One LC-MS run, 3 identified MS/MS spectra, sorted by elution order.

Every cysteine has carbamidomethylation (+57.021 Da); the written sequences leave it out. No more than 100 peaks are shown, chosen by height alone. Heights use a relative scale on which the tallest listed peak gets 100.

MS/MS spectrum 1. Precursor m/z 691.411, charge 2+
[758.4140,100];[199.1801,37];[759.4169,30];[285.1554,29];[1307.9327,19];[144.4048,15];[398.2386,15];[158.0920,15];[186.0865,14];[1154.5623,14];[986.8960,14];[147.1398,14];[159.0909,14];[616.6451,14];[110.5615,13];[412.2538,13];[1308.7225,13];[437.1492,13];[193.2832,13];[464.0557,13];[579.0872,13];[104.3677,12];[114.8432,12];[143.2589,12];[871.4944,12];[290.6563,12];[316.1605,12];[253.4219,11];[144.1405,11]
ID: NAVLLIPGALGSTR
Confidence in the match: 90%
Protein's organism: Sparus aurata; Order taken from the database: N1-A2, P7-R14
Marked peaks: 758.4140 is y8 | 871.4944 is y9 | 186.0865 is b2 | 285.1554 is b3 | 398.2386 is b4 | 158.0920 is a2 | 759.4169 is y8+i

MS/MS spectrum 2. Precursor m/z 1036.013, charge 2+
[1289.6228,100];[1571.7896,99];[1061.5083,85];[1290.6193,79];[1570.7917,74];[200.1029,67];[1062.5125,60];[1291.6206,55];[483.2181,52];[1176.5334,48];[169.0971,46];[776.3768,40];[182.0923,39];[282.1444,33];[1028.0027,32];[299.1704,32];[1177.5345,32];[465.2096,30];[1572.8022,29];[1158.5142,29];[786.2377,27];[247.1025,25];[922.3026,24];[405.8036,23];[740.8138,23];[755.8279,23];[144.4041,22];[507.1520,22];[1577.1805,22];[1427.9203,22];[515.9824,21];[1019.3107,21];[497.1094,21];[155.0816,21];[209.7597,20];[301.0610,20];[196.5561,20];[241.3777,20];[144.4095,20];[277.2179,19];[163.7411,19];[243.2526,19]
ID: QAVSDPAILDGLDLTEEER
Confidence in the match: 90%
Protein's organism: Sparus aurata; Order taken from the database: Q1-A2, S4-D5, P6-I8, G11-D13, L14-R19
Marked peaks: 776.3768 is y6 | 1061.5083 is y9 | 1176.5334 is y10 | 1289.6228 is y11 | 1570.7917 is y14 | 200.1029 is b2 | 299.1704 is b3 | 1158.5142 is y10-18 | 182.0923 is b2-18 | 282.1444 is b3-17 | 483.2181 is b5-18 | 169.0971 is int PA | 1062.5125 is y9+i | 1177.5345 is y10+i | 1290.6193 is y11+i | 1291.6206 is y11+2i | 1571.7896 is y14+i | 1572.8022 is y14+2i

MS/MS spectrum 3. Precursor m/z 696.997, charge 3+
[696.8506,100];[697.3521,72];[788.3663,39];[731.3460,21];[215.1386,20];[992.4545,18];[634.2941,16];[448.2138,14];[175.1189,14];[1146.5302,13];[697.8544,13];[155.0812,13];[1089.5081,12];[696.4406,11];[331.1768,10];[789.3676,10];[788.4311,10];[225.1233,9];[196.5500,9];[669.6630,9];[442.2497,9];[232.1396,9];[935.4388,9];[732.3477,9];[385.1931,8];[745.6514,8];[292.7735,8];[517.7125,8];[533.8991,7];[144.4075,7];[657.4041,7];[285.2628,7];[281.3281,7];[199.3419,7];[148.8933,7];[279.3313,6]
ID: EIGLGDGPGFGPGFGPWSEGR
Confidence in the match: 99%
Protein's organism: Sparus aurata; Order taken from the database: E1-F10, S18-E19
Marked peaks: 175.1189 is y1 | 232.1396 is y2 | 448.2138 is y4 | 634.2941 is y5 | 731.3460 is y6 | 788.3663 is y7 | 935.4388 is y8 | 992.4545 is y9 | 1089.5081 is y10 | 1146.5302 is y11 | 225.1233 is b2-18 | 215.1386 is a2 | 155.0812 is int GP | 732.3477 is y6+i | 789.3676 is y7+i

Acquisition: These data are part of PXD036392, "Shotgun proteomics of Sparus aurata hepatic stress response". Species sampled: Sparus aurata. Conditions of this sample: material: liver; trial: net handling; time: 45 days. The proteins had been digested by trypsin. The mass spectrometer used for acquisition was Q Exactive.